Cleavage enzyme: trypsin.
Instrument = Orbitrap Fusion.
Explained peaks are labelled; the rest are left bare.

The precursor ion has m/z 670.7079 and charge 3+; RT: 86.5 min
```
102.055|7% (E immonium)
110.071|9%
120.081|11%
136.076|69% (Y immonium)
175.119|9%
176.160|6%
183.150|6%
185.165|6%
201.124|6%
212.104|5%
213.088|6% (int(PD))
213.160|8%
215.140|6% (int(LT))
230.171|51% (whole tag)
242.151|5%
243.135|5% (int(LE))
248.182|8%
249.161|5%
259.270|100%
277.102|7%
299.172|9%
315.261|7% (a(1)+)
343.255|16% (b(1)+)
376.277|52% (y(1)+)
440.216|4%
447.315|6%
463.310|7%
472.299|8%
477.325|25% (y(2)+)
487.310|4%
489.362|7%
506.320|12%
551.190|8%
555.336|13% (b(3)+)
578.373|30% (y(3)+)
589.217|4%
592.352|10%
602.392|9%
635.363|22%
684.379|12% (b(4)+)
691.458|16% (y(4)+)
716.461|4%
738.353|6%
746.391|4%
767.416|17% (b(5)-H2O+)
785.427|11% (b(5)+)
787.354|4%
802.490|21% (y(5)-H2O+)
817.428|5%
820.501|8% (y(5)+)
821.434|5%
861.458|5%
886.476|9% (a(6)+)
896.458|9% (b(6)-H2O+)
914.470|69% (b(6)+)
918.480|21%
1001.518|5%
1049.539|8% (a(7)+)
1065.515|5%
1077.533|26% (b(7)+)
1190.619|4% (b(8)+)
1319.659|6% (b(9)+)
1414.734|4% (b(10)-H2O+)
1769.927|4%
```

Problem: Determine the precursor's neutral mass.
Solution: Applying (m/z − 1.00728) × 3 yields 2009.102 Da.

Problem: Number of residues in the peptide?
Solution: The peptide has 13 residues.

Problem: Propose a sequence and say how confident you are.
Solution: (+229.16)-LPDETEYLELTTK(+229.16)
Confidence in the match: very strong, 99%
Other possibilities: none

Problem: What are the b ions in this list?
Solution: b1, b3, b4, b5, b6, b7, b8 and b9.

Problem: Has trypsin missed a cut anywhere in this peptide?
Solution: Zero.

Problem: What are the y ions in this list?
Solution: y1, y2, y3, y4 and y5.